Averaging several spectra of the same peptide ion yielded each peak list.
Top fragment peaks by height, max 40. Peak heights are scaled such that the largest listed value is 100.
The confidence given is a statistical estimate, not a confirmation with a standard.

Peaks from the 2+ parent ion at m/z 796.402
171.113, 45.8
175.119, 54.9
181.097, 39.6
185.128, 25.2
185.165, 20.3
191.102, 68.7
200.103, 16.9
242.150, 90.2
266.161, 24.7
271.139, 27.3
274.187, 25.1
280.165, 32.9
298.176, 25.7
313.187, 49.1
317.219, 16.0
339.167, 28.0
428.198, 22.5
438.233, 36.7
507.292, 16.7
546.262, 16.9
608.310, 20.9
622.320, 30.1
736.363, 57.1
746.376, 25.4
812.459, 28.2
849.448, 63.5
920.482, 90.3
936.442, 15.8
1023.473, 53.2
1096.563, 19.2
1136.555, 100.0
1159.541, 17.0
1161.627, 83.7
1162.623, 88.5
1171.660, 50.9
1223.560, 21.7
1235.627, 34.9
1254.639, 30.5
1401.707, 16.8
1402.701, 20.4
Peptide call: GTPTVISRPESEFTA
Confidence: 99%
Mods: none
Chemical formula: C69H110N18O25
Monoisotopic mass: 1590.7890 Da
Protein match: Iron-sulfur cluster carrier protein (mrp, P0AF08)
Species: Escherichia coli
Order not fixed by the main ion series: G1-T4, P9-E12, T14-A15
Interpreted peaks: 1136.555 y10+ | 191.102 y2+ | 1023.473 y9+ | 438.233 b5-H2O+ | 1235.627 y11+ | 280.165 internal-PTV-H2O | 1254.639 b12+ | 812.459 b8+ | 339.167 b4-H2O+ | 298.176 internal-PTV | 1402.701 b13+ iso1 | 1401.707 b13+ | 936.442 y8+

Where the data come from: The origin of the sample is Escherichia coli. Fragmentation was done with HCD.